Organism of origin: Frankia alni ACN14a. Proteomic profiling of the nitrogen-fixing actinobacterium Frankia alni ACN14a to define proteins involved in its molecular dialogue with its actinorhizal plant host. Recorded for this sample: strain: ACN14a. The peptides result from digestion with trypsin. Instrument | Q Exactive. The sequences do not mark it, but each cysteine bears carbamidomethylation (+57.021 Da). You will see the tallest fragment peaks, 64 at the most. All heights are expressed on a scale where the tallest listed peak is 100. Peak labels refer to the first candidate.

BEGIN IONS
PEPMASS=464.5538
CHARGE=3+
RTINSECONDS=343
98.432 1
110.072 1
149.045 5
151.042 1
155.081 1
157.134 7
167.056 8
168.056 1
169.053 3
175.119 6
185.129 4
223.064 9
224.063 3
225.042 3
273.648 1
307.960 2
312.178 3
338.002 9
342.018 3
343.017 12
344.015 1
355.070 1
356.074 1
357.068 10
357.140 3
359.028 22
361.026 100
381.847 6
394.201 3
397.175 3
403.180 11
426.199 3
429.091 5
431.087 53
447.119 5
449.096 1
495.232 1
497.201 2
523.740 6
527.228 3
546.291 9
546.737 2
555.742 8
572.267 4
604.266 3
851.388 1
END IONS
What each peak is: 175.12 is y1, 312.18 is y2, 546.29 is y4, 273.65 is y4++, 851.39 is y7, 426.20 is y7++, 527.23 is y9++, 555.74 is y10++, 604.27 is y11++, 403.18 is y11+++, 185.13 is b2, 394.20 is y7-CH4SO++, 495.23 is y9-CH4SO++, 523.74 is y10-CH4SO++, 546.74 is y10-H2O++, 572.27 is y11-CH4SO++, 157.13 is a2, 110.07 is Imm-H
Best candidate: IAPGSDGTM(+15.99)PHHR [90%]
Chemical formula: C57H90N20O19S
Bonds covered: 7 of 12
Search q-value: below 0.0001
From protein: Glycerol-3-phosphate dehydrogenase (FRAAL1569, Q0RQF1)
Residues: 145-157
Taxon: Frankia alni